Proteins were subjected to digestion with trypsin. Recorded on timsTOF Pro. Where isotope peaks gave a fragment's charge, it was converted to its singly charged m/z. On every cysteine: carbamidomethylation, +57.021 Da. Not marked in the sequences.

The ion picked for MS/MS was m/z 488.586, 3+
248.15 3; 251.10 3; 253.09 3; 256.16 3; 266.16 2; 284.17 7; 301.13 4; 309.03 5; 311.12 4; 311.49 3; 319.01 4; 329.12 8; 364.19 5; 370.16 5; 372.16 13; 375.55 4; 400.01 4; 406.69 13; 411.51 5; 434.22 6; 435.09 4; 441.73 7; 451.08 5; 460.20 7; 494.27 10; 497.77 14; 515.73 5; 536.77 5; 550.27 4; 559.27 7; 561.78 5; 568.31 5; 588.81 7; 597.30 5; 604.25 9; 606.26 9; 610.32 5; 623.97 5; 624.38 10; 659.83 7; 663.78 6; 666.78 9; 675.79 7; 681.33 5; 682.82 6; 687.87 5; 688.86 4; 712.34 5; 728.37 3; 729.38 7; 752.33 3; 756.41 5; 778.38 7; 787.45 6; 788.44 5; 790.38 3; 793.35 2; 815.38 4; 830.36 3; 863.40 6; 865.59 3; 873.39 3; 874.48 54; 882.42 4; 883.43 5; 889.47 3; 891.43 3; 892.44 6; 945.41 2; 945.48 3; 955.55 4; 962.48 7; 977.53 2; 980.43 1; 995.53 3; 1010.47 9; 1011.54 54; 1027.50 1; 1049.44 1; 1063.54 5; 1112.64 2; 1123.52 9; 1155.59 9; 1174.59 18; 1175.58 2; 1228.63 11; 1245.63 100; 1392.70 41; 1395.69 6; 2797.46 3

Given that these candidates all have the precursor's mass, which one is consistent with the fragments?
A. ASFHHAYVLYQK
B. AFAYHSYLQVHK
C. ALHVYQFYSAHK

Option: B; peptide: AFAYHSYLQVHK.

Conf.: 0.99
Ion assignments:
1245.63 y(10)
1011.54 y(8)
874.48 y(7)
1392.70 y(11)
1174.59 y(9)
372.16 int. AYH
494.27 y(4)-17
624.38 y(5)
284.17 y(2)
787.45 y(6)
364.19 int. SYL
301.13 int. YH
251.10 int. SY
256.16 y(4)^2
266.16 y(2)-18